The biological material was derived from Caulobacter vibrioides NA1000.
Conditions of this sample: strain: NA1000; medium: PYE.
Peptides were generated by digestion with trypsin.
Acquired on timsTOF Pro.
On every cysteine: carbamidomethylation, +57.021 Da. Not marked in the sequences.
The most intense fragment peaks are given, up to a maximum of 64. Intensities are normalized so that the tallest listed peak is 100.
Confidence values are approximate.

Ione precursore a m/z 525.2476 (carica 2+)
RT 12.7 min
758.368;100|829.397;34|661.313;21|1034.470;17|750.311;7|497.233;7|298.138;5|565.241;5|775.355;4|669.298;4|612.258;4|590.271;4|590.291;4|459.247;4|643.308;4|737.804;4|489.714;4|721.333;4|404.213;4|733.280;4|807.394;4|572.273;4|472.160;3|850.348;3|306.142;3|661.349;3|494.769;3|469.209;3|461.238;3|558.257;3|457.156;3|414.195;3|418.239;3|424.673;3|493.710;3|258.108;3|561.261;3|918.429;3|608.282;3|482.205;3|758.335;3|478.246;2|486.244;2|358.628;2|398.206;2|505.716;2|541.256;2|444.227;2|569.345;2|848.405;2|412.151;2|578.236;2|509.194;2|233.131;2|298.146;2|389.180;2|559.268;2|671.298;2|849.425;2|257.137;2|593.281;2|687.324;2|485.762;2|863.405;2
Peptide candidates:
1) GYAPAEGAADK (confidence 0.99)
Modified residues: none
Chemical formula: C45H68N12O17
Calculated mass: 1048.4825 Da
Error: -1.8 ppm
Cleavages seen: 6 of 10
Protein: 1-deoxy-D-xylulose-5-phosphate synthase (dxs, B8GXC4)
Location: 286-296
Taxon: Caulobacter vibrioides
Measured neutral mass: 1048.481 Da
Stretches of unproven order: G1-Y2, A8-K11
Fragment matches: y4 at 404.21; y5 at 461.24; y6 at 590.27; y7 at 661.31; y8 at 758.37; y9 at 829.40; b4 at 389.18; y6-18 at 572.27; y7-18 at 643.31; internal AEG at 258.11; internal PAE at 298.14; internal PAEGAA at 497.23